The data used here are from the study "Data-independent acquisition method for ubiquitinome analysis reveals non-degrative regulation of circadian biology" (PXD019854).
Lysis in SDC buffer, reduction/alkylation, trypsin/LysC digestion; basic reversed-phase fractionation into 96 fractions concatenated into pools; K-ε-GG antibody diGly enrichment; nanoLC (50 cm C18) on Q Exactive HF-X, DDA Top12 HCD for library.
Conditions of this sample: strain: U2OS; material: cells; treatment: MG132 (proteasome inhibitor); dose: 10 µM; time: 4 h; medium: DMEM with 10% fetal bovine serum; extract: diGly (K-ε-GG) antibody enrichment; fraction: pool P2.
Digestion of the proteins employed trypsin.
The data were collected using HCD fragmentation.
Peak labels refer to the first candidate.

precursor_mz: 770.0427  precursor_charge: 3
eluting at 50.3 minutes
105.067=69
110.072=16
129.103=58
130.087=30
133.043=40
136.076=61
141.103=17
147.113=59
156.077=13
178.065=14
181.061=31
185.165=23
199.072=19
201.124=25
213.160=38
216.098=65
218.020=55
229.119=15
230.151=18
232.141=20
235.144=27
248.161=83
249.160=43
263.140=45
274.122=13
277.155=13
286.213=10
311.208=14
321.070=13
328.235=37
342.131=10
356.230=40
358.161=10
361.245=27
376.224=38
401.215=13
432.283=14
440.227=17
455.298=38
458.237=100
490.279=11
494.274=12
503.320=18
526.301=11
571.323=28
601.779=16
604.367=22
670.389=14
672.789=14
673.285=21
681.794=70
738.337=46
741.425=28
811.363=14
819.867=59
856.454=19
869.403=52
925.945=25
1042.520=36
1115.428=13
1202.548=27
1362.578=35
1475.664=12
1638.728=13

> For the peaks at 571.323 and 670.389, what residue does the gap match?
The peaks are 99.066 apart, matching valine (V) with residue mass 99.068.

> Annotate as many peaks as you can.
imm. H at 110.072, y1-H2O at 129.103, y1-NH3 at 130.087, imm. C(cam) at 133.043, imm. Y at 136.076, y1 at 147.113, IV-CO internal at 185.165, b2-NH3 at 199.072, IV internal at 213.160, b2 at 216.098, y2-H2O at 230.151, VY-CO internal at 235.144, y2 at 248.161, YI-CO internal at 249.160, VY internal at 263.140, IC[Carbamidomethyl] internal at 274.122, YI internal at 277.155, C[Carbamidomethyl]C[Carbamidomethyl] internal at 321.070, K[GG]I-CO internal at 328.235, K[GG]I internal at 356.230, y3 at 361.245, IVY internal at 376.224, y4 at 432.283, b3-H2O at 440.227, K[GG]IV internal at 455.298, b3 at 458.237, y5 at 503.320, b4 at 571.323, y11++ at 601.779, y6 at 604.367, b5 at 670.389, y12-H2O++ at 672.789, y12-NH3++ at 673.285, y12++ at 681.794, y13++ at 738.337, y7 at 741.425, y14++ at 819.867, y8 at 856.454, y15++ at 869.403, y16++ at 925.945, y10 at 1042.520, y11 at 1202.548, y12 at 1362.578, y13 at 1475.664, y14 at 1638.728

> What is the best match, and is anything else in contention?
SQK[GG]IVYIC[Carbamidomethyl]C[Carbamidomethyl]GEDHTAALTK (high, 99%)

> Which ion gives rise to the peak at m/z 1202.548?
The m/z 1202.548 peak is y11, meaning the last 11 residues (CGEDHTAALTK), charge 1+.

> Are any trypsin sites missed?
None.

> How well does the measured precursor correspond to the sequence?
The error is +3.3 ppm relative to the theoretical m/z of 770.0402.

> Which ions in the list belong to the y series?
y1, y2, y3, y4, y5, y6, y7, y8, y10, y11, y12, y13, y14, y15 and y16.